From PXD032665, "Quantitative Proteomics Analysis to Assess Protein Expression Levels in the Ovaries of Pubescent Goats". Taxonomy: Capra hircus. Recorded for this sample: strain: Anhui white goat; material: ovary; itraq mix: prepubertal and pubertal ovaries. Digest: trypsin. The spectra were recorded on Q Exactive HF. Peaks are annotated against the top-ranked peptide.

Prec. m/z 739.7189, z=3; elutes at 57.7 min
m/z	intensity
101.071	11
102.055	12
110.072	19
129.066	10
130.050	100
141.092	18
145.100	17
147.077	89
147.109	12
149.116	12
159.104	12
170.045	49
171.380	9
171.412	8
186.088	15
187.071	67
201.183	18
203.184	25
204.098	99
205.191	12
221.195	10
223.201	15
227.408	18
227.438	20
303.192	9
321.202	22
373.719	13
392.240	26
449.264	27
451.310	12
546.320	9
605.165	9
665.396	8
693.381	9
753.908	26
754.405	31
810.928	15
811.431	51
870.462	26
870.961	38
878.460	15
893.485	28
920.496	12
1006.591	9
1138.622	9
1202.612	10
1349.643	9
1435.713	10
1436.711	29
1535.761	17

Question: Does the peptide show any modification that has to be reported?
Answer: Yes, specifically an iTRAQ 8-plex tag on the N-terminus.

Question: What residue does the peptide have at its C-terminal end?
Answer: Q, that is, glutamine.

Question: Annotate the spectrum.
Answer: y1 +Q at 147.077, y2 +G at 204.098, b1 +[iTRAQ8plex]-S at 392.240, b2 +G at 449.264, b3 +P at 546.320, b4 +F at 693.381, b6 +GQ at 878.460, b8 +IF at 1138.622, b11++ +RPD at 753.908, b12++ +N at 810.928, y1-H2O at 129.066, y1-NH3 at 130.050, y2-H2O at 186.088, y2-NH3 at 187.071, a4 at 665.396, imm Q at 101.071, b11++ iso1 at 754.405

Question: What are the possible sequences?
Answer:
1. [iTRAQ8plex]-SGPFGQIFRPDNFVFGQ (prob. 0.99)

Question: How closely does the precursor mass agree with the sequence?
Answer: The deviation from the calculated m/z of 739.7180 is +1.2 ppm.

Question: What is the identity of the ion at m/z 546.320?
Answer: The peak at m/z 546.320 belongs to b3, i.e. the first 3 residues (SGP), charge 1+.